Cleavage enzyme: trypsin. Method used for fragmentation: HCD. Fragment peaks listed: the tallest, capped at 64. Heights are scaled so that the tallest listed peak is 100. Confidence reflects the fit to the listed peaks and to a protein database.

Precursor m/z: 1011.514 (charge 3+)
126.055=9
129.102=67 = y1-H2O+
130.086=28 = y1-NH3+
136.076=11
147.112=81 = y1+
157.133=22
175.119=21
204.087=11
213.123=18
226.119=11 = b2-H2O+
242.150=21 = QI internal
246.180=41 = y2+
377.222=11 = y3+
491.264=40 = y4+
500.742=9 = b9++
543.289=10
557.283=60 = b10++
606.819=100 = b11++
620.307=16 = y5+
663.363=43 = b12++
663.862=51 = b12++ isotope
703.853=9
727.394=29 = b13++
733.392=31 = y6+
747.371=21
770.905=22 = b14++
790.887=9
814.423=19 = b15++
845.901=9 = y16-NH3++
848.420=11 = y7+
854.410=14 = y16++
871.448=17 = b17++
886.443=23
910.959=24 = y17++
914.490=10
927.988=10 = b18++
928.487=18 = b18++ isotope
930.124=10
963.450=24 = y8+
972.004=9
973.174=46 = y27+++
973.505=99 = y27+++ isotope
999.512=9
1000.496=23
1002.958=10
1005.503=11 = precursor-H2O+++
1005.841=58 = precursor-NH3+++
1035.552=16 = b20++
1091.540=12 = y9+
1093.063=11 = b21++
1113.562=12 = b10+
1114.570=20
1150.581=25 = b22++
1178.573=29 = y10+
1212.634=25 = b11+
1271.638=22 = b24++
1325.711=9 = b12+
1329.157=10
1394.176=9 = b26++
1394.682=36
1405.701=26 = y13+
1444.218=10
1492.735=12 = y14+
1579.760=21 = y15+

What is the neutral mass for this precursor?
3031.520 Da [(m/z − 1.00728) × 3].

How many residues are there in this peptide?
28 residues in total.

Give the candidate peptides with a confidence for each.
* DKGTGREQQIVIQSSGGLSKDDIENMVK (prob. 0.99)